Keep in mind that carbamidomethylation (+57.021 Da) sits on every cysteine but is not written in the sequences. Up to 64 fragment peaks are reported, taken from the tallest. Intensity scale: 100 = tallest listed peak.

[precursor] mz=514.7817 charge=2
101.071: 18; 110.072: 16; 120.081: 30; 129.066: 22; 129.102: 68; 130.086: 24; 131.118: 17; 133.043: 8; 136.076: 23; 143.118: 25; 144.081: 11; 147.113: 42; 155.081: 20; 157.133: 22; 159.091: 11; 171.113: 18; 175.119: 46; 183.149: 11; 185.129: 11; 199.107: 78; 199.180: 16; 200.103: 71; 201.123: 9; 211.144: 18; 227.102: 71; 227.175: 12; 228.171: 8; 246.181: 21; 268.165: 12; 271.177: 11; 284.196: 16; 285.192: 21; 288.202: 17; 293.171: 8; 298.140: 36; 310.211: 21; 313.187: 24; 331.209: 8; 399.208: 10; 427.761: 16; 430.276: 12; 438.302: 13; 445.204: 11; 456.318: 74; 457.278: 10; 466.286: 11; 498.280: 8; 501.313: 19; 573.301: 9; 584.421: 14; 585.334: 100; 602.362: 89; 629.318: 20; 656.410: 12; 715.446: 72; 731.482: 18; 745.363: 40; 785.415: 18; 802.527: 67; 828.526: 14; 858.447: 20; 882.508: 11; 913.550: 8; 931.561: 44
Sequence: GLLCPAEIR (confidence 0.98)
Mods: only the fixed ones
Chemical formula: C44H77N13O13S
Calculated mass: 1027.5485 Da
Intensity explained: 19%
Backbone bonds with an ion: 5 of 8
Protein match: Myotonin-protein kinase (Dmpk, P54265)
Protein's organism: Mus musculus
Observed mass: 1027.549 Da
Order taken from the database: G1-L2, P5-E7
Fragment ions:
175.12 → y1
288.20 → y2
585.33 → y5
293.17 → y5^2+
745.36 → y6
858.45 → y7
171.11 → b2
284.20 → b3
271.18 → y2-NH3
143.12 → a2
133.04 → imm C(cam)
Probable co-eluting peptide: GAALITAVGVR [z=2] - b2 129.07, b3 200.10, b4 313.19, y3 331.21, y4 430.28, y5 501.31, y6 602.36, y7 715.45, y8 828.53

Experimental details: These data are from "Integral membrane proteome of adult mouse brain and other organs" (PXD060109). Taxonomy: Mus musculus. The sample: genotype: wild type; material: bladder; extract: integral membrane fraction (carbonate-extracted); time: adult. Digestion protease: trypsin.